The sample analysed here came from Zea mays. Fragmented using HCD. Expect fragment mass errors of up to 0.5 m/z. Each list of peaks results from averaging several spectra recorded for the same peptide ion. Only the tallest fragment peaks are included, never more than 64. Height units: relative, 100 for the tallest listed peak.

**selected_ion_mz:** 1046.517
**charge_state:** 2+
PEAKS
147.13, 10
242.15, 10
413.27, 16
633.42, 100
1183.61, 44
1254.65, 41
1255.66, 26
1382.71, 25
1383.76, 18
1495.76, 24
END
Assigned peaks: 147.13 = y1 +K | 633.42 = y5 | 1183.61 = y10 | 1254.65 = y11 +A | 1382.71 = y12 +Q | 1495.76 = y13 +L | 1255.66 = y11+i | 1383.76 = y12+i
Proposed peptides:
1. AISPEVLQASFNTTPEMEK (prob. 90%)
Share of listed intensity explained: 92% | Residues whose order the peaks leave open: A1-V6, S10-T14, P15-E18